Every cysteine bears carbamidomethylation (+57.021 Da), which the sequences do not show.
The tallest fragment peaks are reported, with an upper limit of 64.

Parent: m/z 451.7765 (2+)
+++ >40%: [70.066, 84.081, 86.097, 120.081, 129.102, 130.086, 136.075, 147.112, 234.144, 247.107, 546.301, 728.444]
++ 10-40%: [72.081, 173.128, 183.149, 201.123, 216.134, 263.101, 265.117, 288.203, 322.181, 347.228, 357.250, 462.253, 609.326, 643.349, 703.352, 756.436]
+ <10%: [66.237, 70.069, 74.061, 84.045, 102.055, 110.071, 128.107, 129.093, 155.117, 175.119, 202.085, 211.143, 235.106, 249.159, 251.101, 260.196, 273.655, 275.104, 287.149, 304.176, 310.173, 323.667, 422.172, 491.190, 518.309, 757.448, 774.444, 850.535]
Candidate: FRLEPLK
Assignment confidence: fair
Annotated peaks:
120.08 → immonium F
546.30 → b4+
147.11 → y1+
86.10 → immonium L/I
70.07 → immonium P
129.10 → y1-H2O+
130.09 → y1-NH3+
84.08 → immonium K-NH3
728.44 → a6+
756.44 → b6+
643.35 → b5+
357.25 → y3+
322.18 → b5++
183.15 → int(PL-CO)
84.05 → immonium E-H2O
102.06 → immonium E
518.31 → a4+
273.66 → b4++
260.20 → y2+
304.18 → b2+
287.15 → b2-NH3+
211.14 → int(PL)

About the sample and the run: Enzyme: trypsin. Instrument for these spectra: Q Exactive Plus.